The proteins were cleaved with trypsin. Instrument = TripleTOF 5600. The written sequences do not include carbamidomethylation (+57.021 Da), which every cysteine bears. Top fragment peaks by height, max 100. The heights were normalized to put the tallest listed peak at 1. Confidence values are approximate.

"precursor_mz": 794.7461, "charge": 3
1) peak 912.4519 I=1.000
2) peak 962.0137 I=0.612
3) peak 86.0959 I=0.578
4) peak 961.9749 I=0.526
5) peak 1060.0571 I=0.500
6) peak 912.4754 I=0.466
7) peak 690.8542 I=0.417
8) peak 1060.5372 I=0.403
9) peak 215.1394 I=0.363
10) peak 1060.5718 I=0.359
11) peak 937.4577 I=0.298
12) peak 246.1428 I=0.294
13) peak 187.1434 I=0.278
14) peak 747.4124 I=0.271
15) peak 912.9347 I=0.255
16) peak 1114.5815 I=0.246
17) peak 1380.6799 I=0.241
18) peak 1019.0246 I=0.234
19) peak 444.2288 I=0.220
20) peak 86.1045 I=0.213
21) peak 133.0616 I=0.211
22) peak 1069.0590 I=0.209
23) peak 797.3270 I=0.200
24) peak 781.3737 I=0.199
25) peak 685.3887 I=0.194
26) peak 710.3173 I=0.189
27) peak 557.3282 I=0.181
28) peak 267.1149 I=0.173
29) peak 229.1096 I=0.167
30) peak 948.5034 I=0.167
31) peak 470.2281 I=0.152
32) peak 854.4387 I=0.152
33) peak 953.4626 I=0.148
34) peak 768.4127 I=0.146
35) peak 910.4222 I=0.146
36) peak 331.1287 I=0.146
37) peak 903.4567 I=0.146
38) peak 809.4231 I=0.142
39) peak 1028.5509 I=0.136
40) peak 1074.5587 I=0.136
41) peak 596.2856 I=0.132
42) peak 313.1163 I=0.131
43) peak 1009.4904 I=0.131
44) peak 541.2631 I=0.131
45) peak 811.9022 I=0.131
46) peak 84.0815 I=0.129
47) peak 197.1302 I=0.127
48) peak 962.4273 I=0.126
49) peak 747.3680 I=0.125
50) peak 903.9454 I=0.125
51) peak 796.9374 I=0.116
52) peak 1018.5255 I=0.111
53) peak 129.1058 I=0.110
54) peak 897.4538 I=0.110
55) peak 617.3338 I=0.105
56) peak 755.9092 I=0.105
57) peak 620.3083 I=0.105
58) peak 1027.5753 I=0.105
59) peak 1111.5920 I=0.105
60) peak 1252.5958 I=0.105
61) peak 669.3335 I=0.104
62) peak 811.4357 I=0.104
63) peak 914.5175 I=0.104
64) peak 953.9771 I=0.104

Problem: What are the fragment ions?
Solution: 133.0616 (y1+ +N); 246.1428 (y2+ +I); 557.3282 (b5+); 685.3887 (b6+ +Q); 1027.5753 (b9+ +TQL); 690.8542 (b12++ +SHE); 747.4124 (b13++ +I); 811.4357 (b14++ +Q); 912.4519 (b16++ +SD); 962.0137 (b17++ +V); 1018.5255 (b18++ +L); 1069.0590 (b19++ +T); 1114.5815 (y10-NH3+); 669.3335 (y12-H2O++); 1019.0246 (y18-NH3++); 768.4127 (b7-H2O+); 897.4538 (b8-NH3+); 617.3338 (b11-H2O++); 903.4567 (b16-H2O++); 903.9454 (b16-NH3++); 953.4626 (b17-NH3++); 1060.0571 (b19-H2O++); 1060.5372 (b19-NH3++); 187.1434 (int LT-CO); 197.1302 (int LT-H2O); 215.1394 (int LT); 84.0815 (K-NH3 immonium); 86.0959 (L/I immonium)

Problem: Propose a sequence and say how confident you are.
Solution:
1. KLSDLQTQLSHEIQSDVLTIN - confident